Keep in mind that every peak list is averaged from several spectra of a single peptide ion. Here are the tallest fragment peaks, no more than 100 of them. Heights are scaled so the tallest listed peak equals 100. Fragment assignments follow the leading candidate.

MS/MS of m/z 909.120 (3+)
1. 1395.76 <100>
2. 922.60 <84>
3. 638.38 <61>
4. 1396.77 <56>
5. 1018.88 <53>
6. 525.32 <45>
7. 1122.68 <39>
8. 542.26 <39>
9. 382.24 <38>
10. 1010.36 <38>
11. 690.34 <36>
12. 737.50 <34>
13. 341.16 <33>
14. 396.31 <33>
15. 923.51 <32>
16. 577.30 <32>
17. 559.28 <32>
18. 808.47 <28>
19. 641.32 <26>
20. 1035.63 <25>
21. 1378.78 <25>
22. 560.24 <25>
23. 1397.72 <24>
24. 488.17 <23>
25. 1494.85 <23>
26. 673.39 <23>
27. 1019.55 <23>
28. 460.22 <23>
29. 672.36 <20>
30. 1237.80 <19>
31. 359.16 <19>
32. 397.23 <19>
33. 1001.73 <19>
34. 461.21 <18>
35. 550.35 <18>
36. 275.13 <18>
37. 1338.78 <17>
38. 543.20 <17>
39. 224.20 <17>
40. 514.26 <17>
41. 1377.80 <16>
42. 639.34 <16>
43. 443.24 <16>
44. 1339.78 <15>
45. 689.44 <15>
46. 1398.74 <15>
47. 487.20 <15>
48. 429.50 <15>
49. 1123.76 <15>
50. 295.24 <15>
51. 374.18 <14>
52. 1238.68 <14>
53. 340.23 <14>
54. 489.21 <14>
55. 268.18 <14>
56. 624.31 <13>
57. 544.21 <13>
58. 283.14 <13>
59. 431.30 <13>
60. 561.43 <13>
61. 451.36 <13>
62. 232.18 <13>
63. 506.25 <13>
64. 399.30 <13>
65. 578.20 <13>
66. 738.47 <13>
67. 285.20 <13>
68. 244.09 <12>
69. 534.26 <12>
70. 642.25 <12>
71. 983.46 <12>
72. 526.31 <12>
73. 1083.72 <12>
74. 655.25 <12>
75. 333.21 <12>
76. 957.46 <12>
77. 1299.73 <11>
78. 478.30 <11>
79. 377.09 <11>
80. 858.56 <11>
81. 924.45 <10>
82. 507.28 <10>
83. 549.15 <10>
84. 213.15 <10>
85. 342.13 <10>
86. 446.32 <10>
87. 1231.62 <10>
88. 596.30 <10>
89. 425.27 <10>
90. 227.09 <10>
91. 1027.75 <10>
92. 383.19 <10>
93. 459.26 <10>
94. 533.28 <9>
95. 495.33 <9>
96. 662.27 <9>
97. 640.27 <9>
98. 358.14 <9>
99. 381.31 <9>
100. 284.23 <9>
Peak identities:
638.38,y6
737.50,y7 +V
808.47,y8 +A
922.60,y9 +N
1035.63,y10 +I
1122.68,y11 +S
1237.80,y12 +D
1338.78,y13 +T
1395.76,y14 +G
1494.85,y15 +V
1018.88,y20++
244.09,b2 +EN
359.16,b3 +N(deam)
506.25,b4 +F
577.30,b5 +A
690.34,b6 +L
957.46,b9 +PAV
1231.62,b11 +NC(cam)
1378.78,y14-NH3
227.09,b2-NH3
341.16,b3-H2O
488.17,b4-H2O
559.28,b5-H2O
672.36,b6-H2O
578.20,b5 13C
639.34,y6 13C
738.47,y7 13C
923.51,y9 13C
1123.76,y11 13C
1238.68,y12 13C
1339.78,y13 13C
1396.77,y14 13C
Putative IDs:
  ENN(deam)FALPAVNC(cam)VGTDSINAVL(+6)ETAAK - medium
  EN(deam)NFALPAVNC(cam)VGTDSINAVL(+6)ETAAK - very low
The site of the modification is ambiguous.
Source protein: Fructose-bisphosphate aldolase class 2 (fbaA, P0AB71)
Location: 27-52

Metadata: In terms of species, the sample is from Escherichia coli. These are HCD spectra. Expect fragment mass errors of up to 0.5 m/z.